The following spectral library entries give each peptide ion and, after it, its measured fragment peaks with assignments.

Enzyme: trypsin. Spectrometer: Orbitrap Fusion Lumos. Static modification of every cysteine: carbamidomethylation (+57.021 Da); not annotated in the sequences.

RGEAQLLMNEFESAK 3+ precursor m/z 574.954
[542.267:999] b5
[655.351:936] b6
[955.417:501] y8
[824.377:474] y7
[627.355:438] a6
[768.435:400] b7
[581.290:198] y5
[740.442:196] a7
[305.181:169] y3
[431.236:141]
[710.336:130] y6
[414.209:124] b4
[104.053:118] M immonium
[120.081:103] F immonium
[1068.502:100] y9
[434.222:92] y4
[514.270:92] a5
[938.392:91] y8-NH3
[375.132:63] internal MNE
[147.112:63] y1
[902.433:61]
[899.474:61] b8
[221.128:59]
[244.091:59] internal NE
[692.321:57] y6-H2O
[129.102:55] y1-H2O
[807.350:53] y7-NH3
[136.075:50]
[328.179:43] b6 2+
[391.162:42] internal NEF
[207.112:42]
[217.135:40]
[343.172:38] b3
[218.148:37] y2
[101.070:34] Q immonium
[416.212:34] y4-H2O
[261.159:32]
[199.181:29]
[246.090:27] internal MN
[169.133:27]
[277.117:26] internal EF
[216.098:26] internal NE-CO
[638.323:26] b6-NH3
[966.389:26]
[861.421:26]
[751.401:26] b7-NH3
[129.065:25]
[835.341:25]
[520.204:24] internal NEFE
[525.240:24] b5-NH3
[215.138:24]
[217.079:22] internal ES
[871.478:22] a8
[249.122:22] internal EF-CO
[102.054:22] E immonium
[235.107:22]
[398.205:21]
[801.382:20]
[412.704:19]
[1051.498:18]
[130.086:18] y1-NH3
[243.132:18]
[288.121:18]
[384.719:18] b7 2+
Match probability: 99%

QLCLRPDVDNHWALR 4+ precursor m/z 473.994
[120.081:999]
[721.317:938]
[545.322:770] y4
[420.222:711]
[307.143:571]
[110.071:534] H immonium
[534.303:477]
[359.240:452] y3
[549.270:391] b9 2+
[439.230:388]
[524.319:359]
[1193.570:354] b10-H2O
[1651.807:349] y13
[682.378:307] y5
[197.128:291]
[540.268:286] b9-H2O 2+
[1634.782:275] y13-NH3
[552.314:260]
[664.294:258]
[159.092:258] W immonium
[671.388:255]
[1874.944:237]
[133.043:234] C(cam) immonium
[1491.780:220] y12
[796.418:211] y6
[531.259:205]
[1857.915:194]
[856.398:178]
[970.438:172]
[175.119:158] y1
[338.182:143]
[762.366:140]
[1474.758:140] y12-NH3
[385.153:133] b3-NH3
[642.303:131]
[1378.697:129] y11
[868.387:124]
[147.113:121]
[1747.853:107] y14-NH3
[173.056:100]
[626.363:99]
[274.122:98]
[196.144:97]
[1222.596:97] y10
[911.442:92] y7
[703.306:92]
[173.128:87]
[260.112:85]
[239.114:77]
[1313.606:76]
[302.096:76]
[505.761:76] y8 2+
[779.392:74] y6-NH3
[871.427:73]
[289.133:71]
[433.218:70] b7-H2O 2+
[245.077:69]
[288.203:69] y2
[1285.605:68]
[127.050:67]
[102.055:65]
[130.086:63]
[728.405:63]
[699.381:61]
Match probability: 99%

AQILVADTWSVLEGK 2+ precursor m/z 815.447
[200.103:999] b2
[313.187:518] b3
[1105.551:338] y10
[1204.619:229] y11
[183.076:215] b2-NH3
[446.261:195] y4
[632.363:161] y6
[1317.701:151] y12
[1034.513:128] y9
[204.134:116] y2
[919.488:115] y8
[227.175:112] internal IL
[426.270:100] b4
[818.441:86] y7
[333.176:81] y3
[545.334:80] y5
[199.181:75] internal IL-CO
[642.289:67]
[315.166:61] y3-H2O
[412.254:54]
[571.250:52]
[624.276:50]
[755.373:49]
[456.216:42]
[299.171:41]
[1430.796:40] y13
[166.050:38]
[213.159:38] internal LV
[326.244:38] internal ILV
[660.297:38]
[773.382:38]
[120.081:37]
[398.276:35] a4
[185.165:33] internal LV-CO
[612.789:33]
[268.166:30]
[338.205:30]
[1431.771:30]
[1109.532:29]
[284.193:28]
[296.160:27] b3-NH3
[472.183:26]
[288.135:26] internal TW
[409.238:26]
[569.297:26]
[242.151:26] internal QI
[159.091:25] W immonium
[367.235:25]
[854.438:25]
[437.273:24]
[1087.546:24] y10-H2O
[355.178:24]
[543.217:24]
[355.234:23] internal QIL
[872.454:23]
[998.423:23]
[438.199:23]
[684.335:22]
[172.108:22] a2
[741.355:22]
[836.434:22]
[561.228:21]
[525.341:21] b5
[186.123:21] y2-H2O
Match probability: 99%